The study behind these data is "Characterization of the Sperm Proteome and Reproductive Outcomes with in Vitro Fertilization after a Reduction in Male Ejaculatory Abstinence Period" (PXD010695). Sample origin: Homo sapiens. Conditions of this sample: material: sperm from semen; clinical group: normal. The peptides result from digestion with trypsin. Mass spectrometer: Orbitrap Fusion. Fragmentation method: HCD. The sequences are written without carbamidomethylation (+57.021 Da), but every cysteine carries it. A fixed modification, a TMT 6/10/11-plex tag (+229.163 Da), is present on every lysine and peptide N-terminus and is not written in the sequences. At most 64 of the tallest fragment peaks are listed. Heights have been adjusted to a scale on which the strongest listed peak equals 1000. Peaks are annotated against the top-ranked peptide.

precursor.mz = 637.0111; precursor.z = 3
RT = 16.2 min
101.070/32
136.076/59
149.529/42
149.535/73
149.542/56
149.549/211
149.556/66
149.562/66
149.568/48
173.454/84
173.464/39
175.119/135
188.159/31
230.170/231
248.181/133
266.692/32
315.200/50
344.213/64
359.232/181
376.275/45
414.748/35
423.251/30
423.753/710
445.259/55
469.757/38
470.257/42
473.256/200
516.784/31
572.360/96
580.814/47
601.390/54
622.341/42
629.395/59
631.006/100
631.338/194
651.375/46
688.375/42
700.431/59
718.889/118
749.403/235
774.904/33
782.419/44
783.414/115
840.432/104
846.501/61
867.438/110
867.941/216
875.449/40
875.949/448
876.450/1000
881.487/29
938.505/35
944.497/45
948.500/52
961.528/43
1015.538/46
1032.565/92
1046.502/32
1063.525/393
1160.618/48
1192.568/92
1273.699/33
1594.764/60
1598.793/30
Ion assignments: {"175.12": "y(1) +R", "266.69": "y(2)^2+ +K", "359.23": "y(4)^2+ +AN", "846.50": "y(5) +E", "423.75": "y(5)^2+", "961.53": "y(6) +D", "1032.57": "y(7) +A", "516.78": "y(7)^2+", "1160.62": "y(8) +Q", "580.81": "y(8)^2+", "1273.70": "y(9) +L", "718.89": "y(10)^2+ +Y", "783.41": "y(11)^2+ +E", "344.21": "b(1) +N", "473.26": "b(2) +E", "749.40": "b(4) +YL", "948.50": "b(6) +QA", "1063.53": "b(7) +D", "1192.57": "b(8) +E", "629.40": "y(3)-17", "315.20": "y(3)-17^2+", "700.43": "y(4)-17", "414.75": "y(5)-18^2+", "944.50": "y(6)-17", "1015.54": "y(7)-17", "774.90": "y(11)-17^2+", "1046.50": "b(7)-17", "445.26": "a(2)", "631.01": "precursor-18^3+", "631.34": "precursor-17^3+", "101.07": "immonium Q", "136.08": "immonium Y", "230.17": "intact tag"}
Sequences that fit:
#1 NEYLQADEANKR [99%]
Chemical formula: C76[13C]8H135N21[15N]2O27
Theoretical neutral mass: 1908.0107 Da
Protein match: E3 ubiquitin-protein ligase RNF14 (RNF14, Q9UBS8)
Position in protein: 362-373
Precursor neutral mass: 1908.011 Da